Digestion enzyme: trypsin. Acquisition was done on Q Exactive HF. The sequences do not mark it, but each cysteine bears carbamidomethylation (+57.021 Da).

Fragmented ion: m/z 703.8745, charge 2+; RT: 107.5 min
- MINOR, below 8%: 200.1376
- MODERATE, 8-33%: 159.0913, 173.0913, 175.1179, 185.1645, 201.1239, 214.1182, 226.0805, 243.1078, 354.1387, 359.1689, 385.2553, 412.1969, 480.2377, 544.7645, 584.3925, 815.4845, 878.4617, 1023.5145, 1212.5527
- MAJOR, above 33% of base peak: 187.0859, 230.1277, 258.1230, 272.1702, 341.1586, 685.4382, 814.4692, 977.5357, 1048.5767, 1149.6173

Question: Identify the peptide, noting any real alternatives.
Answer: AWTAYETAKLPR
Certainty: 99%

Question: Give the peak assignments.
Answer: Imm-W (159.0913), internal-TA (173.0913), y1 (175.1179), internal-AK (200.1376), a2 (230.1277), b2 (258.1230), y2 (272.1702), b3-18 (341.1586), b3 (359.1689), y3 (385.2553), b4-18 (412.1969), y5 (584.3925), y6 (685.4382), y7 (814.4692), y8 (977.5357), y9 (1048.5767), y10 (1149.6173)

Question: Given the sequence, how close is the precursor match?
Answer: Calculation gives m/z 703.8750, hence an error of -0.7 ppm.